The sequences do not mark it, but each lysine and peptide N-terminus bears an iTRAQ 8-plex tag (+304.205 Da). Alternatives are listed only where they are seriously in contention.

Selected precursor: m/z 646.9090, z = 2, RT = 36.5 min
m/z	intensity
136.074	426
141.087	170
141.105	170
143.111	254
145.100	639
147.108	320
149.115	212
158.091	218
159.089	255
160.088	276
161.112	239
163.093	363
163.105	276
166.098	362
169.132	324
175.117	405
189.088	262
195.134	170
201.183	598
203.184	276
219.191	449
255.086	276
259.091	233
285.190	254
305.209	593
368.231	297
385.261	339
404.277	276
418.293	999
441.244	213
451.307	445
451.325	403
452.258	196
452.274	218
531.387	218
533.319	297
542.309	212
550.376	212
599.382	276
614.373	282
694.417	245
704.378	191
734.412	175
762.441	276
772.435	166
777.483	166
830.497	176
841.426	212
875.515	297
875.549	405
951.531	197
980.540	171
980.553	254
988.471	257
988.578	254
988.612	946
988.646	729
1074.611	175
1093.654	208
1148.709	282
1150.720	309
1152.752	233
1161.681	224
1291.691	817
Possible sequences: {"LIYTLPLR": "98%"}
Calculated mass: 1291.8171 Da
Precursor mass error: -10.5 ppm
Intensity explained: 23%
From protein: CRISPR-associated protein Cas3 (TEU_06670, A0A097QU84)
Measured neutral mass: 1291.803 Da
Order not fixed by the main ion series: T4-L5, P6-L7
What each peak is:
136.074	426	imm Y
141.087	170	n/a
141.105	170	n/a
143.111	254	n/a
145.100	639	n/a
147.108	320	n/a
149.115	212	n/a
158.091	218	y1-NH3
159.089	255	n/a
160.088	276	n/a
161.112	239	n/a
163.093	363	n/a
163.105	276	n/a
166.098	362	n/a
169.132	324	n/a
175.117	405	y1
189.088	262	n/a
195.134	170	n/a
201.183	598	n/a
203.184	276	n/a
219.191	449	n/a
255.086	276	n/a
259.091	233	n/a
285.190	254	n/a
305.209	593	cleaved tag
368.231	297	y3-NH3
385.261	339	y3
404.277	276	n/a
418.293	999	b1
441.244	213	n/a
451.307	445	n/a
451.325	403	n/a
452.258	196	n/a
452.274	218	n/a
531.387	218	b2
533.319	297	n/a
542.309	212	n/a
550.376	212	n/a
599.382	276	y5
614.373	282	n/a
694.417	245	n/a
704.378	191	n/a
734.412	175	n/a
762.441	276	y6
772.435	166	n/a
777.483	166	b4-H2O
830.497	176	n/a
841.426	212	n/a
875.515	297	n/a
875.549	405	y7
951.531	197	n/a
980.540	171	n/a
980.553	254	n/a
988.471	257	n/a
988.578	254	n/a
988.612	946	n/a
988.646	729	n/a
1074.611	175	n/a
1093.654	208	n/a
1148.709	282	n/a
1150.720	309	n/a
1152.752	233	n/a
1161.681	224	n/a
1291.691	817	n/a

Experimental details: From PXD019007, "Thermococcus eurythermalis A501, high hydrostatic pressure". The sample was prepared from Thermococcus eurythermalis. Recorded for this sample: strain: A501; material: cells; medium: Thermococcales rich medium; genome: CP008887-CP008888. Peptides were produced with trypsin as the protease. Data acquired on TripleTOF 5600.